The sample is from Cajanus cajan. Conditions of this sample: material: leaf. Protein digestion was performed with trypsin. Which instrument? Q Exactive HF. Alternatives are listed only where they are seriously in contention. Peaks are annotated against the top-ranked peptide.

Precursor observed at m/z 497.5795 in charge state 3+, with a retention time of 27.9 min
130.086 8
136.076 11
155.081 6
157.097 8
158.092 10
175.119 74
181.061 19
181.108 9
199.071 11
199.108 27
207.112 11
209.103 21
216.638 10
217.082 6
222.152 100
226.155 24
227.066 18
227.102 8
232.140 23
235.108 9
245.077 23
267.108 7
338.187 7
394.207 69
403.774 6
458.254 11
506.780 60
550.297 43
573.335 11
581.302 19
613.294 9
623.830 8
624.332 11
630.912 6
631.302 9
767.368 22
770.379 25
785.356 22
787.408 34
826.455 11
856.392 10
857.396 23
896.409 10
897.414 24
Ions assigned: 158.092 (y1-NH3), 175.119 (y1), 199.108 (internal-PE-CO), 207.112 (internal-FS-CO), 216.638 (y3++), 217.082 (a2), 226.155 (internal-PK), 227.066 (b2-H2O), 227.102 (internal-PE), 235.108 (internal-FS), 245.077 (b2), 394.207 (y6++), 458.254 (y7++), 506.780 (y8++), 550.297 (y9++), 613.294 (internal-PEETR), 623.830 (y10++), 624.332 (y10++ 13C), 770.379 (y6-NH3), 787.408 (y6)
Candidate: EDFSPKPEETRR
Posterior probability: 99%
Alternative assignments: none found
Mods: none
Cleavages seen: 7 of 11
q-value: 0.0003
Source protein: Uncharacterized protein (KK1_004254, A0A151ST65)
Observed mass: 1489.717 Da